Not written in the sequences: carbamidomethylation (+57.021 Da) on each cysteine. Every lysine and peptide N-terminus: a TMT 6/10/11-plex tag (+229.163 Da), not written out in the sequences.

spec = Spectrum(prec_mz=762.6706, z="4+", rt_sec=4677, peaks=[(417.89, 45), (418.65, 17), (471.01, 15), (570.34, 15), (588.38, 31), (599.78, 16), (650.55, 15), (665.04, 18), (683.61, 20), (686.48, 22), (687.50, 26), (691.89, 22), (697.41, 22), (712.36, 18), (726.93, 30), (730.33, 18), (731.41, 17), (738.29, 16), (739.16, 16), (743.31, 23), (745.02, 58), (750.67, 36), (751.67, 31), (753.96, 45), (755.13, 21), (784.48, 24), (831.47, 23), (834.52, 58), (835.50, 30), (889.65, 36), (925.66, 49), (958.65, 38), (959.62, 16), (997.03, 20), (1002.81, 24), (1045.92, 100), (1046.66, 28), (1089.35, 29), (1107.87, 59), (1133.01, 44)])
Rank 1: VGTTPVSSPSQTPRPQPGPIPPHTQVR, probability 90%
Modifications: only the fixed ones | Formula: C131[13C]4H220N39[15N]O40 | Calculated monoisotopic mass: 3046.6515 Da | Share of listed intensity explained: 55% | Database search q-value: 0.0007 | Taxon: Homo sapiens | Measured neutral mass: 3046.653 Da
Assigned peaks:
  1045.92 y19^2+
  1107.87 b20^2+
  834.52 y7
  925.66 b16^2+
  417.89 y7^2+
  1133.01 y21^2+
  958.65 b8
  889.65 y16^2+
  588.38 b4
  835.50 y7 isotope
  1089.35 y20^2+
  784.48 b6
  1002.81 b18^2+
  997.03 y18^2+
  712.36 y13^2+
  959.62 b8 isotope
  599.78 y11^2+
  570.34 b4-H2O

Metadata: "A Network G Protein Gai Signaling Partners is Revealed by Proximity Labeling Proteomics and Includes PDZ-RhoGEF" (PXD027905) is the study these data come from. The material is from Homo sapiens. The digesting enzyme was trypsin. The instrument in this experiment was Orbitrap Fusion; ions were fragmented by CID. Fragments were measured at unit resolution, so match them within 0.5 m/z.